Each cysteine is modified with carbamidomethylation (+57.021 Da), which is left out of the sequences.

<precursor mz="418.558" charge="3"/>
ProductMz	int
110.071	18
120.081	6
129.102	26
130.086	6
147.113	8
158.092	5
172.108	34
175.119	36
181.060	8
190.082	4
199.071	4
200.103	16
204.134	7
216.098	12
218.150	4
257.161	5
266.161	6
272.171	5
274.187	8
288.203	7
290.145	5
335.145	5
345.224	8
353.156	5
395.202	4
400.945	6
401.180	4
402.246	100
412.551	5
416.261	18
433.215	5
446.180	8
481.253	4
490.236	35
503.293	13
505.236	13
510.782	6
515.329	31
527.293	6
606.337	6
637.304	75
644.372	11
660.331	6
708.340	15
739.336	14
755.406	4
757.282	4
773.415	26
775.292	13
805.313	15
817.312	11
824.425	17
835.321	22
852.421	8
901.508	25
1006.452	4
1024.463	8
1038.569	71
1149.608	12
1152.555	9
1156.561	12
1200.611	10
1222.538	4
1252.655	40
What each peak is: Imm-H = 110.071 | y1-17 = 158.092 | y1 = 175.119 | b2-17 = 199.071 | b2 = 216.098 | y2-17 = 257.161 | int HK = 266.161 | y2 = 274.187 | b3-18 = 335.145 | y3 = 345.224 | b3 = 353.156 | int HKE = 395.202 | y4 = 402.246 | precursor-18^3 = 412.551 | b4 = 481.253 | y9-18^2 = 510.782 | y5 = 515.329 | y6 = 644.372 | b6 = 739.336 | y7-18 = 755.406 | y7 = 773.415 | a7 = 824.425 | b7 = 852.421 | y8 = 901.508 | y9 = 1038.569 | y10-17 = 1149.608
Possible peptides:
1. SQHKEELGAVR: 0.99
Modified residues: none | Molecular formula: C52H88N18O18 | Calculated monoisotopic mass: 1252.6524 Da | Explained intensity: 47% | Backbone bonds with an ion: 9 of 10 | Protein match: GRIP1-associated protein 1 (GRIPAP1, Q4V328) | Organism: Homo sapiens

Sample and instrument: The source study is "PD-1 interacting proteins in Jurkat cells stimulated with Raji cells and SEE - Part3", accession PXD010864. Sample: Homo sapiens. Sample details: strain: Jurkat T cells with Raji B cells; material: cell lysate; extract: Strep-Tactin affinity purification of PD-1 complexes. Proteins were subjected to digestion with trypsin. Instrument: Orbitrap Fusion Lumos. Charge deconvolution was applied to those fragments whose charge was readable.